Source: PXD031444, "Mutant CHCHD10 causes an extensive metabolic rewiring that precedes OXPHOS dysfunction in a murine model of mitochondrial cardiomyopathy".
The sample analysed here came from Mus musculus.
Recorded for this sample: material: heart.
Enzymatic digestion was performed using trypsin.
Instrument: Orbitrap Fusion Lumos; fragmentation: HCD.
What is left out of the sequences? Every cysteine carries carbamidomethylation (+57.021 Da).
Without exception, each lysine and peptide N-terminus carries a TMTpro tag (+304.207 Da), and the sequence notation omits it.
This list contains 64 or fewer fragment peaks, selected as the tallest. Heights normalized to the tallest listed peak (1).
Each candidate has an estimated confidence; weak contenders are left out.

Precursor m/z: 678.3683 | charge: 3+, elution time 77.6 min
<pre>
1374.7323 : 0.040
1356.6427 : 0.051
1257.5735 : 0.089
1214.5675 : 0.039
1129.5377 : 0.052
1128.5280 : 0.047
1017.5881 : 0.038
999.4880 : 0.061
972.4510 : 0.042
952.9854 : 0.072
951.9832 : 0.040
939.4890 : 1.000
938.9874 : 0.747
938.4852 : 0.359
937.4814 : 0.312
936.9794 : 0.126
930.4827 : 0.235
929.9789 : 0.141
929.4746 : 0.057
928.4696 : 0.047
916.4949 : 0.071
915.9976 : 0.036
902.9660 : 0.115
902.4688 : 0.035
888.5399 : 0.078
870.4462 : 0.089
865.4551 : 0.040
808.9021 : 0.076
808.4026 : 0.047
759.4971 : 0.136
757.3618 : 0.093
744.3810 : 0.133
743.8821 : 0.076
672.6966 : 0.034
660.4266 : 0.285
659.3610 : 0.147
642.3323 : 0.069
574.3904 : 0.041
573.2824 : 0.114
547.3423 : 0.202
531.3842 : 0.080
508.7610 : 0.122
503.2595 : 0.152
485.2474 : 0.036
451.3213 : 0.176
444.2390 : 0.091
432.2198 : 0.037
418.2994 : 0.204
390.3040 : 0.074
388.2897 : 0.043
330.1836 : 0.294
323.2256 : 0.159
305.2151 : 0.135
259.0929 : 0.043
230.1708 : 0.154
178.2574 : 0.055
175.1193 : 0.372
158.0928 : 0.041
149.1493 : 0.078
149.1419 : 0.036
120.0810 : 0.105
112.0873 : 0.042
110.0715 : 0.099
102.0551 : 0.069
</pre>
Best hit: IQ[Deamidated]LVEEELDRAQER
ID confidence: confident
Elemental formula: C80[13C]7H146N22[15N]2O31
Precursor mass error: +3.4 ppm
Share of listed intensity explained: 45%
Bonds covered: 11 of 13
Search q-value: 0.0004
Neutral mass: 2032.083 Da
Peaks accounted for:
<pre>
1374.7323 : 0.040 b9
1356.6427 : 0.051 y11-NH3
1257.5735 : 0.089 y10-NH3
1214.5675 : 0.039 n/a
1129.5377 : 0.052 y9-NH3 M+1
1128.5280 : 0.047 y9-NH3
1017.5881 : 0.038 b6
999.4880 : 0.061 y8-NH3
972.4510 : 0.042 n/a
952.9854 : 0.072 n/a
951.9832 : 0.040 n/a
939.4890 : 1.000 n/a
938.9874 : 0.747 n/a
938.4852 : 0.359 n/a
937.4814 : 0.312 n/a
936.9794 : 0.126 n/a
930.4827 : 0.235 n/a
929.9789 : 0.141 n/a
929.4746 : 0.057 n/a
928.4696 : 0.047 n/a
916.4949 : 0.071 n/a
915.9976 : 0.036 n/a
902.9660 : 0.115 n/a
902.4688 : 0.035 n/a
888.5399 : 0.078 b5
870.4462 : 0.089 y7-NH3
865.4551 : 0.040 n/a
808.9021 : 0.076 y13^2+ M+1
808.4026 : 0.047 y13^2+
759.4971 : 0.136 b4
757.3618 : 0.093 y6-NH3
744.3810 : 0.133 y12^2+ M+1
743.8821 : 0.076 y12^2+
672.6966 : 0.034 parent-NH3^3+
660.4266 : 0.285 b3
659.3610 : 0.147 y5
642.3323 : 0.069 y5-NH3
574.3904 : 0.041 n/a
573.2824 : 0.114 y9^2+
547.3423 : 0.202 b2
531.3842 : 0.080 n/a
508.7610 : 0.122 y8^2+
503.2595 : 0.152 y4
485.2474 : 0.036 y4-H2O
451.3213 : 0.176 n/a
444.2390 : 0.091 y7^2+
432.2198 : 0.037 y3
418.2994 : 0.204 b1
390.3040 : 0.074 a1
388.2897 : 0.043 n/a
330.1836 : 0.294 y5^2+
323.2256 : 0.159 n/a
305.2151 : 0.135 tag ion
259.0929 : 0.043 int EE
230.1708 : 0.154 n/a
178.2574 : 0.055 n/a
175.1193 : 0.372 y1
158.0928 : 0.041 y1-NH3
149.1493 : 0.078 n/a
149.1419 : 0.036 n/a
120.0810 : 0.105 n/a
112.0873 : 0.042 imm. R-NH3
110.0715 : 0.099 n/a
102.0551 : 0.069 imm. E
</pre>